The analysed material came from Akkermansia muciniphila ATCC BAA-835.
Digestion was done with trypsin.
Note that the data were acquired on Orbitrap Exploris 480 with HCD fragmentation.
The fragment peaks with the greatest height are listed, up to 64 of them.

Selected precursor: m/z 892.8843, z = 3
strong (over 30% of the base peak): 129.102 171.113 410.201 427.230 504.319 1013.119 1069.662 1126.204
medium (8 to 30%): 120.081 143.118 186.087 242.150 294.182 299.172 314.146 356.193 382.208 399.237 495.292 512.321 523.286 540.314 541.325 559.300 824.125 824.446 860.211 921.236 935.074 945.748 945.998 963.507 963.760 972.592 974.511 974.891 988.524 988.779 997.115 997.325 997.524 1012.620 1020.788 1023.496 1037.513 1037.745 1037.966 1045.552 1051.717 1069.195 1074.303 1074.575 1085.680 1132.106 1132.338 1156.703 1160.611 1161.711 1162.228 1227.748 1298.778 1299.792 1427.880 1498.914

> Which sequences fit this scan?
LGANAILGVSLAVAKAAAIQLNLPLFK
Reliability: 0.90
Alternative assignments: -

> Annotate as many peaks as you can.
504.319: y_4; 171.113: b_2; 427.230: b_5; 410.201: b_5-NH3; 129.102: y_1-H2O; 242.150: b_3; 1299.792: y_12 isotope; 540.314: b_6; 523.286: b_6-NH3; 314.146: internal GANA; 143.118: a_2; 1298.778: y_12; 1012.620: y_20++; 1161.711: b_13-H2O; 1156.703: y_10; 1227.748: y_11; 356.193: b_4; 512.321: a_6; 972.592: y_8; 1085.680: y_9; 399.237: a_5; 120.081: imm(F); 299.172: internal NAI; 294.182: y_2